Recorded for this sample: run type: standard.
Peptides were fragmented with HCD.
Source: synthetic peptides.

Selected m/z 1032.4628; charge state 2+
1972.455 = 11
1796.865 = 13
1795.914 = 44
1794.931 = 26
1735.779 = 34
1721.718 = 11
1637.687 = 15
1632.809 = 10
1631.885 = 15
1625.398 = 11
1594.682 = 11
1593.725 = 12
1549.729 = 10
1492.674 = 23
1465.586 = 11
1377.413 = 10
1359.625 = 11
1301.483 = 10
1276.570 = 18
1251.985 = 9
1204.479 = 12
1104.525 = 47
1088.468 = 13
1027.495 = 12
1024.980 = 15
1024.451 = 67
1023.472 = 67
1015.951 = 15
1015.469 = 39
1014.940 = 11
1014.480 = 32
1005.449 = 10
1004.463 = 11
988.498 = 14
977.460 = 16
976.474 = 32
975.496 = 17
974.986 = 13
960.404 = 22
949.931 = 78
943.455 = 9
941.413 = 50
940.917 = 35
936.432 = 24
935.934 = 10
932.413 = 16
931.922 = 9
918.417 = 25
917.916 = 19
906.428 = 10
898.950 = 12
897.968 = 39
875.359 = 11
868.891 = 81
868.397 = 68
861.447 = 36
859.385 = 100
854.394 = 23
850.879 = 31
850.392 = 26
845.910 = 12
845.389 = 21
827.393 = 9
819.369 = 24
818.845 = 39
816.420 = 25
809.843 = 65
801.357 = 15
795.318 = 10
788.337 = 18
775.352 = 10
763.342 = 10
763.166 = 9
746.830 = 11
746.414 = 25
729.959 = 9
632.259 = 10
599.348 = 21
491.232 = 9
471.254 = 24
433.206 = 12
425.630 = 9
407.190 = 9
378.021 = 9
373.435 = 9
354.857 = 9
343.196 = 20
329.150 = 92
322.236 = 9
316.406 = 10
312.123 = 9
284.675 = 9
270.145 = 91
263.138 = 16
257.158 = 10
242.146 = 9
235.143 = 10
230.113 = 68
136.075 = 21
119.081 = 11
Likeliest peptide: TQIQKFDDQGDSEGSVYF [secure]
Molecular formula: C90H130N22O34 | Calculated monoisotopic mass: 2062.9120 Da | Precursor error: -0.5 ppm | Explained intensity: 53% | Bond coverage: 14 of 17 | Neutral mass: 2062.911 Da
Marked peaks:
  329.150 y2+
  788.337 y7+
  960.404 y9+
  1088.468 y10+
  1465.586 y13+
  1721.718 y15+
  917.916 y16++
  230.113 b2+
  343.196 b3+
  471.254 b4+
  599.348 b5+
  746.414 b6+
  861.447 b7+
  976.474 b8+
  1104.525 b9+
  1276.570 b11+
  1492.674 b13+
  746.830 b13++
  775.352 b14++
  818.845 b15++
  1735.779 b16+
  868.397 b16++
  949.931 b17++
  1301.483 y12-NH3+
  809.843 b15-H2O++
  859.385 b16-H2O++
  940.917 b17-H2O++
  941.413 b17-NH3++
  1023.472 parent-H2O++
  235.143 VY-CO internal
  263.138 VY internal
  407.190 GSVY internal
  136.075 imm Y
  868.891 b16++ isotope
  918.417 y16++ isotope